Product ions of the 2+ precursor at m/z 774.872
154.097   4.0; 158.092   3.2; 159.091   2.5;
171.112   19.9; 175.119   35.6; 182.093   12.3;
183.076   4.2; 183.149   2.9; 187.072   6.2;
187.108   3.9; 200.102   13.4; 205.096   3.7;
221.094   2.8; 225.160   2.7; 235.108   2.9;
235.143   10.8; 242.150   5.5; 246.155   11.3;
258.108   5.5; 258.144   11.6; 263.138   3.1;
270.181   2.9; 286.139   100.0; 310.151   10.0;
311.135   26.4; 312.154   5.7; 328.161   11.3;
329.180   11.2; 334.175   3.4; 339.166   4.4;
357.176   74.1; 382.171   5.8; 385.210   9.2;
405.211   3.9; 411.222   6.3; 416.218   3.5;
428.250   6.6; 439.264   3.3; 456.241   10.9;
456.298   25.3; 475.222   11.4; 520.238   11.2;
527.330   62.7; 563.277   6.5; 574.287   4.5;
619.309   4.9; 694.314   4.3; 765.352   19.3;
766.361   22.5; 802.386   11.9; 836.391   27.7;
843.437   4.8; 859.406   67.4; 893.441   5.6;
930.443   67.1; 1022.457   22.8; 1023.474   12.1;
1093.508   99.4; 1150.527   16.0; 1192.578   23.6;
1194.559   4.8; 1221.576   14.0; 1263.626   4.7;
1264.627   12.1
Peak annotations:
175.119  y(1) +R
246.155  y(2) +A
456.298  y(4) +PI
527.330  y(5) +A
802.386  y(7) +C(+57.02)D
859.406  y(8) +G
930.443  y(9) +A
1093.508  y(10) +Y
1192.578  y(11) +V
1263.626  y(12) +A
187.072  b(2) +AD
286.139  b(3) +V
357.176  b(4) +A
456.241  b(5) +V
619.309  b(6) +Y
158.092  y(1)-17
439.264  y(4)-17
339.166  b(4)-18
258.144  a(3)
329.180  a(4)
428.250  a(5)
766.361  precursor-17^2+
171.112  int VA
235.108  int YA
235.143  int VY-28
263.138  int VY
270.181  int VAV
334.175  int AVY
385.210  int DVAV
405.211  int AVYA
Candidate peptides:
- ADVAVYAGC(+57.02)DAPIAR: probable, 90%
PTMs: carbamidomethylation on C9; Formula: C66H105N19O22S; Intensity explained: 70%; Protein match: Inosine-uridine preferring nucleoside hydrolase (iunH, Q5LQL8); Neutral mass: 1547.729 Da

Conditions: Species listed for the study: Alteromonas macleodii and Ruegeria pomeroyi DSS-3. Sample conditions: strain: DSS-3; material: cells; medium: acetate. For digestion, trypsin was used. Recorded on Orbitrap Fusion.